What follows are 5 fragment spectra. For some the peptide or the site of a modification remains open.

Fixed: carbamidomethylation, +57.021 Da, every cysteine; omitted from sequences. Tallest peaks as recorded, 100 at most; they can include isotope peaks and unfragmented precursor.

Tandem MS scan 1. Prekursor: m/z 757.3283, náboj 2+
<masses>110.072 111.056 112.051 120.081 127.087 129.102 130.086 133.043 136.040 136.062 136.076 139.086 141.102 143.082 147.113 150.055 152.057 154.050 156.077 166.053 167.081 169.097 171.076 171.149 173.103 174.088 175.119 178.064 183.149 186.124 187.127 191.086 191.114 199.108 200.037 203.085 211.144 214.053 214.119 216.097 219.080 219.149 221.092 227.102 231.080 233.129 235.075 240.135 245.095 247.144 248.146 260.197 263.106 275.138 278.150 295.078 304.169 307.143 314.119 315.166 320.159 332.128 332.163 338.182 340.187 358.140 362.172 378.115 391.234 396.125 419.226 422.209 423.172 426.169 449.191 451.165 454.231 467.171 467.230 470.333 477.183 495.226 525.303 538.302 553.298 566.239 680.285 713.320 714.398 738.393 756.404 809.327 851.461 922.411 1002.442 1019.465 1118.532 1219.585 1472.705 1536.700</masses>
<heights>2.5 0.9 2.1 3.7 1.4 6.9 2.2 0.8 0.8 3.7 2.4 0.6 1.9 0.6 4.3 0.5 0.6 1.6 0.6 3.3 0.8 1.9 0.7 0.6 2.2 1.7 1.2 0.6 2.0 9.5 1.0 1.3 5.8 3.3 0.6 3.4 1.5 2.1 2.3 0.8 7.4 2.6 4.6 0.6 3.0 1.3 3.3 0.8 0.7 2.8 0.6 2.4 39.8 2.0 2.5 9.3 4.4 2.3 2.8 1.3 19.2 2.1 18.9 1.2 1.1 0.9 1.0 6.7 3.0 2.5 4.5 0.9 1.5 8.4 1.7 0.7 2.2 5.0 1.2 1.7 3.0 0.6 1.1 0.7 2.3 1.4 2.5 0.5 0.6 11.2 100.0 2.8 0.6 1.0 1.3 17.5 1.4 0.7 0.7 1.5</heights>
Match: M[Oxidation]M[Oxidation]TVPLENVCCK, probability 50%; or M[Oxidation]M[Oxidation]TVPIENVCCK, probability 50%
I/L variants: identical fragment masses.
Fragment annotation (top candidate):
y1-H2O	129.102
y1-NH3	130.086
immonium C(cam)	133.043
y1	147.113
b2-CH4SO	231.080
b2	295.078
y2	307.143
b3-CH4SO	332.128
internal-PLE	340.187
b3-H2O	378.115
b3	396.125
internal-PLEN	454.231
y3	467.171
b4-H2O	477.183
internal-PLENV	553.298
y4	566.239
y5	680.285
y6	809.327
y7	922.411
y8-NH3	1002.442
y8	1019.465
y9	1118.532
y10	1219.585

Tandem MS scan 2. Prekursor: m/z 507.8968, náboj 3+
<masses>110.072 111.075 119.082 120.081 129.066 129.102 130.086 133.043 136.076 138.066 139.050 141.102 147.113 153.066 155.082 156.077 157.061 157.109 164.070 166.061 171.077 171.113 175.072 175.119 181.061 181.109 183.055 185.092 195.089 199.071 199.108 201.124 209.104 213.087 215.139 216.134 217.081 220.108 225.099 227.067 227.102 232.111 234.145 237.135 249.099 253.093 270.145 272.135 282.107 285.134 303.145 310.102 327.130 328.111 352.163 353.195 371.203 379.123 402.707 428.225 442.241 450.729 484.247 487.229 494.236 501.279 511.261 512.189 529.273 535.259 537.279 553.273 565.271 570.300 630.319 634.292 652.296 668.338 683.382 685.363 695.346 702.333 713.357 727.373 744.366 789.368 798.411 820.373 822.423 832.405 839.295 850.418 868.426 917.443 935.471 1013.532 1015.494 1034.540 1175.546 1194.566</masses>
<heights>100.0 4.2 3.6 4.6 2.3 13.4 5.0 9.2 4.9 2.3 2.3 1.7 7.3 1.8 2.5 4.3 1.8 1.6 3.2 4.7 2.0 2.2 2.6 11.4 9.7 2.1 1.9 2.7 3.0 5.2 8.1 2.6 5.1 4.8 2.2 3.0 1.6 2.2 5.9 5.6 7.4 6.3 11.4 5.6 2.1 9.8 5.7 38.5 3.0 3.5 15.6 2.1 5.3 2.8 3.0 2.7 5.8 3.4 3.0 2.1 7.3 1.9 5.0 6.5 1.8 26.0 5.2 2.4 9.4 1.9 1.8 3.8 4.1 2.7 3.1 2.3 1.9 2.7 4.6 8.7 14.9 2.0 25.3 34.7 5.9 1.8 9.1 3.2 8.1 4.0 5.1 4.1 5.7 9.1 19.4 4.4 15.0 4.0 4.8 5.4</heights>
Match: [Gln->pyro-Glu]-QDTCVHDLQAHSK, probability 99%
Fragment annotation:
immonium H	110.072
immonium H M+1	111.075
y1-H2O	129.102
y1-NH3	130.086
immonium C(cam)	133.043
y1	147.113
a2	199.071
y2-H2O	216.134
b2	227.067
y2	234.145
b3-H2O	310.102
b3	328.111
internal-VHD	352.163
y3-H2O	353.195
y3	371.203
y4	442.241
internal-HDLQ	494.236
internal-CVHD	512.189
y5-NH3	553.273
y5	570.300
y6	683.382
y7	798.411
b7	839.295
y8	935.471
y9	1034.540
y10	1194.566

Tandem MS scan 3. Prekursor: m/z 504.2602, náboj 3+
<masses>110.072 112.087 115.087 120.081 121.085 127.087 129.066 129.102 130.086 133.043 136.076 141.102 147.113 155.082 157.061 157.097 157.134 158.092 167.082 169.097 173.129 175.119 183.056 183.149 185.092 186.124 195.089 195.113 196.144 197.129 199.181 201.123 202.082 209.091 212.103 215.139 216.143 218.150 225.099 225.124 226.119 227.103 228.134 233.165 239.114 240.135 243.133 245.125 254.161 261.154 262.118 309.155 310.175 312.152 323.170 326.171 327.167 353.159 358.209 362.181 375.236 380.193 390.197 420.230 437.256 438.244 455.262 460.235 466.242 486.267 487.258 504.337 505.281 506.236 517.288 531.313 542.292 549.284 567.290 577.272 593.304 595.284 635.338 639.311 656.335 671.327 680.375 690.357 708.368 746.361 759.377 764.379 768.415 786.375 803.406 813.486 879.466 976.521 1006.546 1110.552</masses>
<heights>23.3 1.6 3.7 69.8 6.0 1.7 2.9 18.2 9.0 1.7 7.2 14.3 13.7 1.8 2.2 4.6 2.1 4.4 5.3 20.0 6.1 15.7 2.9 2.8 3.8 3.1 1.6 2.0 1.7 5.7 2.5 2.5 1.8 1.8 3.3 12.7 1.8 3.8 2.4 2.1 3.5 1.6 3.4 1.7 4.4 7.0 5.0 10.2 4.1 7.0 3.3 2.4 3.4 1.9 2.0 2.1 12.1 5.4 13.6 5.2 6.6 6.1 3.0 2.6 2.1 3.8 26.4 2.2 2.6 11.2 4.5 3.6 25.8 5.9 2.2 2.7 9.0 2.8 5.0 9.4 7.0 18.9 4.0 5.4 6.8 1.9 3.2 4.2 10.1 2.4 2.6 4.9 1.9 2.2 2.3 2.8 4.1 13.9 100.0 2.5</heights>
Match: ELHSGALFNSPPNK, probability 99%
Fragment annotation:
immonium H	110.072
immonium F	120.081
immonium F M+1	121.085
y1-H2O	129.102
y1-NH3	130.086
y1	147.113
a2	215.139
a2 M+1	216.143
b2-H2O	225.124
y4^2	228.134
b2	243.133
y2	261.154
internal-PPN	309.155
internal-HSGA	353.159
y3	358.209
b3-H2O	362.181
b3	380.193
y4	455.262
b5-H2O	506.236
y5	542.292
a6	567.290
b6-H2O	577.272
b6	595.284
y6-NH3	639.311
y6	656.335
a7	680.375
b7-H2O	690.357
b7	708.368
y7-NH3	786.375
y7	803.406

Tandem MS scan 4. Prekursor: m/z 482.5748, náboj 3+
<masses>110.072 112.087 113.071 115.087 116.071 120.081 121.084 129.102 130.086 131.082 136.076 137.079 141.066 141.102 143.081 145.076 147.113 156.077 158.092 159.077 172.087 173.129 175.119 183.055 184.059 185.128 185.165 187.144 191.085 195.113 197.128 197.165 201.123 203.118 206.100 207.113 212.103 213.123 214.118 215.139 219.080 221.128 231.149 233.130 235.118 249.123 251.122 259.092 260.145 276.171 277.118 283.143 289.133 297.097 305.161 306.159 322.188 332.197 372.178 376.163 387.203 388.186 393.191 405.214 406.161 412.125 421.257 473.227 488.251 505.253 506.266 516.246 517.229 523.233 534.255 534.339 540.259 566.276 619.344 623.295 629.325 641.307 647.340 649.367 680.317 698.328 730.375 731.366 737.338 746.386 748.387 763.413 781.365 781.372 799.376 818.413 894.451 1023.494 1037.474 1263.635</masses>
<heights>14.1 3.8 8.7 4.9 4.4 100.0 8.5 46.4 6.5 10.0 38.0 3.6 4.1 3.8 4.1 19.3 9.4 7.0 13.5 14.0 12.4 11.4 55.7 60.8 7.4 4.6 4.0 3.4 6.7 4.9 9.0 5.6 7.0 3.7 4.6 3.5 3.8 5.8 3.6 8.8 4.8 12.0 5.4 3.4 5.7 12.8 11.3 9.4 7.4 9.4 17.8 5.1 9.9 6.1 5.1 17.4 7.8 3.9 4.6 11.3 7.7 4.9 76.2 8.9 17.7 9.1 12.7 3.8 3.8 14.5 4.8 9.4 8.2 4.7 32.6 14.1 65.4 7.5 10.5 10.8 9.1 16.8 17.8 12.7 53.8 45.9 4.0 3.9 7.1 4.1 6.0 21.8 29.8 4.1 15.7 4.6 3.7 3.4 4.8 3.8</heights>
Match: KFEEITGTFSMR, probability 99%
Fragment annotation:
immonium R-NH3	112.087
immonium F	120.081
immonium F M+1	121.084
internal-TG-CO	131.082
internal-TG-H2O	141.066
y1-NH3	158.092
internal-TG	159.077
y1	175.119
internal-IT-CO	187.144
internal-SM-CO	191.085
internal-IT-H2O	197.128
internal-IT	215.139
internal-SM	219.080
internal-TF-CO	221.128
internal-TF	249.123
internal-EE	259.092
b2	276.171
internal-FE	277.118
y2-NH3	289.133
y2	306.159
internal-EEI	372.178
y3-NH3	376.163
b3-H2O	387.203
b3-NH3	388.186
y3	393.191
b3	405.214
internal-FEE	406.161
internal-EEIT	473.227
b4-H2O	516.246
b4-NH3	517.229
y4-NH3	523.233
b4	534.255
y4	540.259
a5	619.344
y5-H2O	623.295
b5-H2O	629.325
y5	641.307
b5	647.340
y6-H2O	680.317
y6	698.328
b6-H2O	730.375
b6-NH3	731.366
b6	748.387
y7-H2O	781.365
y7	799.376
y8-H2O	894.451
y9-H2O	1023.494

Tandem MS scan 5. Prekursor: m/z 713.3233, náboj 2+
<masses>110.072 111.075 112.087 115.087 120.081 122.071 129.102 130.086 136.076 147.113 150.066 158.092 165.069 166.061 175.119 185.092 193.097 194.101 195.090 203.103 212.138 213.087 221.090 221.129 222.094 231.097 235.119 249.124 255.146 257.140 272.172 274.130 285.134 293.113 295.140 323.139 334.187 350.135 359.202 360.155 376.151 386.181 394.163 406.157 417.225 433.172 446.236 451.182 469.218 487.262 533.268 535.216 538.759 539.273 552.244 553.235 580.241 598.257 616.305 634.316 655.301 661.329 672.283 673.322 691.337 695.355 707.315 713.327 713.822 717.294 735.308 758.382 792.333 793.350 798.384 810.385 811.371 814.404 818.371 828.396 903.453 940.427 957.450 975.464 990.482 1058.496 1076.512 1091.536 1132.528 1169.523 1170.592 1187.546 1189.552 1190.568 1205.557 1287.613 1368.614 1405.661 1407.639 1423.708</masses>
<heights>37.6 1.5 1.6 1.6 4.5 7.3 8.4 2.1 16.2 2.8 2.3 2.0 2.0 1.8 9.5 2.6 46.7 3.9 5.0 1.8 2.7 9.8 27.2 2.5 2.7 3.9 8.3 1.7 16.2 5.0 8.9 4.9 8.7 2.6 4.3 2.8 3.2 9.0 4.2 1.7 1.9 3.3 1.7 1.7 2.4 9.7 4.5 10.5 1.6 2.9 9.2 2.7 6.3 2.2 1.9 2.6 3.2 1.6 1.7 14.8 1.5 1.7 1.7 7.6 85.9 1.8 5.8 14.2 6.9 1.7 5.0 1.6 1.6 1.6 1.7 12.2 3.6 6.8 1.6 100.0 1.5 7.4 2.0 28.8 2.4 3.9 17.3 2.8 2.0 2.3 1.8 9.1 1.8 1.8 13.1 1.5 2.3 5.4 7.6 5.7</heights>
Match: GYETFHGTSSSPR, probability 99%
Fragment annotation:
immonium H	110.072
immonium H M+1	111.075
immonium R-NH3	112.087
immonium F	120.081
immonium Y	136.076
y1-NH3	158.092
y1	175.119
internal-SP	185.092
a2	193.097
a2 M+1	194.101
internal-HG	195.090
internal-ET-CO	203.103
internal-ET-H2O	213.087
b2	221.090
internal-TF-CO	221.129
b2 M+1	222.094
internal-ET	231.097
internal-TF	249.124
y2-NH3	255.146
internal-FH-CO	257.140
y2	272.172
internal-FH	285.134
internal-YE	293.113
b3	350.135
y3	359.202
internal-YET-H2O	376.151
internal-TFH	386.181
internal-YET	394.163
b4-H2O	433.172
y4	446.236
b4	451.182
y5	533.268
y10^2	538.759
b5-H2O	580.241
b5	598.257
y6-H2O	616.305
y6	634.316
y7-H2O	673.322
y7	691.337
a6	707.315
prec^2	713.327
prec^2 M+1	713.822
b6-H2O	717.294
b6	735.308
b7	792.333
y8-H2O	810.385
y8-NH3	811.371
y8	828.396
y9-H2O	957.450
y9	975.464
y10-H2O	1058.496
y10	1076.512
y11-H2O	1187.546
y11	1205.557
y12	1368.614

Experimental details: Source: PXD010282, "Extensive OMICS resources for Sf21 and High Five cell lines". The study's record names Spodoptera frugiperda and Trichoplusia ni. The sample was digested using trypsin. Note that fragments of known charge are reported as if singly charged.